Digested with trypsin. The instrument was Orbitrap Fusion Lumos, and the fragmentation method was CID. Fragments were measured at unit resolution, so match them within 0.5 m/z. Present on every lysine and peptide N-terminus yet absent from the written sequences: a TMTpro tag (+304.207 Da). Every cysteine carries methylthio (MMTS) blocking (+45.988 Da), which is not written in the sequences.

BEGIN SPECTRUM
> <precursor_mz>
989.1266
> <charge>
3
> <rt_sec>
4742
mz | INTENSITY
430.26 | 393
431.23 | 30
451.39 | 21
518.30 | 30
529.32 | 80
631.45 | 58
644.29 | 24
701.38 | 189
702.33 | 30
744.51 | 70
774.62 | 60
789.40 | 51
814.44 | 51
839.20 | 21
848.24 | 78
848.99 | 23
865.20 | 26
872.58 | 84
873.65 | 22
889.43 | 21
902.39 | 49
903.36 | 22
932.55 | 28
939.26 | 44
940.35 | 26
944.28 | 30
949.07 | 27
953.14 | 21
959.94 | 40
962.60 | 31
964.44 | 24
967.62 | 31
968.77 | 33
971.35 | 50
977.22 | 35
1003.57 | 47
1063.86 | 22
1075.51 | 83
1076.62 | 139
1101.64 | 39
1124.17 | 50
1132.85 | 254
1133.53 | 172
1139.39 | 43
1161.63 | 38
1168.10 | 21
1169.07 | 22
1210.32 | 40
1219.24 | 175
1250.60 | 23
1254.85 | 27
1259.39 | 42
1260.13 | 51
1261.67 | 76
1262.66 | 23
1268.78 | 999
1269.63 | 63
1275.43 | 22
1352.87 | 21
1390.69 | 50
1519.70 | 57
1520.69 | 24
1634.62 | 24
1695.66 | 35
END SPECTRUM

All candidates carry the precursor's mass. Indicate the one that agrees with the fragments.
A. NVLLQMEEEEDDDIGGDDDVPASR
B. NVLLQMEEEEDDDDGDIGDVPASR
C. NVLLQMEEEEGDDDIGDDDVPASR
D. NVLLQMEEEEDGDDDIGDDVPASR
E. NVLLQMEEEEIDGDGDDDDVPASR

Answer: B
Matched b and y ions by option: 15 for A, 17 for B, 13 for C, 14 for D and 14 for E.

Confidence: confident, 99%
Peak assignments: 1268.78: b20 2+, 430.26: y4, 1132.85: b17 2+ or b7, 701.38: y7, 1219.24: b19 2+, 1076.62: b16 2+, 872.58: b5, 529.32: y5, 1261.67: b8, 744.51: b4, 631.45: b3, 1519.70: b10, 814.44: y8, 1390.69: b9, 1003.57: b6, 1101.64: y11, 1161.63: b18 2+, 431.23: y4 13C, 518.30: b2, 702.33: y7 13C, 644.29: y6, 1520.69: b10 13C, 1262.66: b8 13C, 873.65: b5 13C, 1168.10: y21 2+